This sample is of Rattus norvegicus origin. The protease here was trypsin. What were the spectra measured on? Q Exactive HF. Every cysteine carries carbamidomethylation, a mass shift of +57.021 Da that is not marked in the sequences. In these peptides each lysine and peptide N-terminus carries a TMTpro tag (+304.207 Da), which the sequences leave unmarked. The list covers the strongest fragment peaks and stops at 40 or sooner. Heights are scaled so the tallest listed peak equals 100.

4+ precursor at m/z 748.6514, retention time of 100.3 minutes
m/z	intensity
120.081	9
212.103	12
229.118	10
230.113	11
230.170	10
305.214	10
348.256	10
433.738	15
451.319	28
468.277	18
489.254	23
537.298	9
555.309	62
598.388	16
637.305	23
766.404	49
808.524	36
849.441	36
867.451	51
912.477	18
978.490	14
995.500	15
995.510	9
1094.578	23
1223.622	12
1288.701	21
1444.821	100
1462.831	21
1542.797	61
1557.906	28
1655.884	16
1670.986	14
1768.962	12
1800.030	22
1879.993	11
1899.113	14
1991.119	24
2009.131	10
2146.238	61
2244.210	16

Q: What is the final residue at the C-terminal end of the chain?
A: K, that is, lysine.

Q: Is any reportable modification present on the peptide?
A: Yep: phosphorylation on S16.

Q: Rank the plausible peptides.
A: YSPNTQVEILPQGRES(ph)PIFK (prob. 99%)

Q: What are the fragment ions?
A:
- y10-H3PO4, 1444.821
- b2, 555.309
- y10, 1542.797
- b5, 867.451
- b4, 766.404
- b5-H2O, 849.441
- y4, 808.524
- y1, 451.319
- y11-H3PO4, 1557.906
- b7, 1094.578
- y13-H3PO4, 1800.030
- b1, 468.277
- y2, 598.388
- y11, 1655.884
- b6-NH3, 978.490
- y12-H3PO4, 1670.986
- y14-H3PO4, 1899.113
- y12, 1768.962
- internal PN, 212.103
- b8, 1223.622
- y13-H2O, 1879.993
- internal TQ, 230.113
- internal VE, 229.118
- cleaved tag, 305.214
- b2-H2O, 537.298
- b6, 995.510
- immonium F, 120.081

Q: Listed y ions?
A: y1, y2, y4, y10, y11 and y12.